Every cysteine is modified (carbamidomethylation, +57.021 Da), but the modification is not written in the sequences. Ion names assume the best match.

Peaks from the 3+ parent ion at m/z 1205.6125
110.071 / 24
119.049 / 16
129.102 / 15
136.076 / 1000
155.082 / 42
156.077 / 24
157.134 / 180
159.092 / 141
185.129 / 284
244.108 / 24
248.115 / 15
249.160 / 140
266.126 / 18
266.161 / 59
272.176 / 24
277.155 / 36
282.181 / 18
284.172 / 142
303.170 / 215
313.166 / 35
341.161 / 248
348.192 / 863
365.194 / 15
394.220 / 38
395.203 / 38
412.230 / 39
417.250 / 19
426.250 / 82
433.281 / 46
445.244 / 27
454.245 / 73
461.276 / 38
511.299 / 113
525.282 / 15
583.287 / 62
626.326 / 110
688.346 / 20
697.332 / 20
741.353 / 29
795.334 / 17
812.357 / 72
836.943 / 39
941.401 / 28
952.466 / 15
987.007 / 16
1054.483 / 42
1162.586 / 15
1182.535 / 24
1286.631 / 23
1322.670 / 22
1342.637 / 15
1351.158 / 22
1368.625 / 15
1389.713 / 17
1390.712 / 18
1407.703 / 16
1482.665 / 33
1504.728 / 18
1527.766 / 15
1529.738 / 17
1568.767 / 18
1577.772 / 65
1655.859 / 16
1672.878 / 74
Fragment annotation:
ion	m/z
y2 +HK	284.172
y3 +Q	412.230
y4 +V	511.299
y5 +D	626.326
y6 +D	741.353
y11	1322.670
y14 +PPR	1672.878
y14++	836.943
y16++ +WN	987.007
y21++	1286.631
y22++ +E	1351.158
y23++ +I	1407.703
y26++ +PGW	1577.772
b2 +AL	185.129
b3 +Y	348.192
b4 +I	461.276
y1-H2O	129.102
y2-H2O	266.161
y3-H2O	394.220
y3-NH3	395.203
y14-NH3	1655.859
y22-NH3++	1342.637
y26-H2O++	1568.767
a2	157.134
a4	433.281
int PG	155.082
int GW	244.108
int LY-CO	249.160
int QH	266.126
int LY	277.155
int PGW	341.161
int VQH	365.194
int IPGW	454.245
int PGWIE	583.287
int PGWIEN	697.332
imm H	110.071
imm Y	136.076
imm W	159.092
Sequence: ALYIPGWIENDEIQWNPPRPEINKDDVQHK
Match confidence: 0.90
Competing matches: n/a
Calculated monoisotopic mass: 3613.7954 Da | Backbone bonds with an ion: 14 of 29 | Source protein: Calcium-activated chloride channel regulator 1 (CLCA1, A8K7I4) | Position in protein: 695-724 | Organism: Homo sapiens | Order taken from the database: A1-L2, P5-W7, N10-Q14, W15-N16, P17-R19, P20-K24, H29-K30

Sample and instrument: Sample source (organism): Homo sapiens. Conditions of this sample: clinical group: histologically normal; time: adult; material: rectum; extract: basic reversed-phase peptide fractionation; method: basic reversed-phase fractionation, LTQ Orbitrap Elite; fraction: 23. Precursors were fragmented using HCD.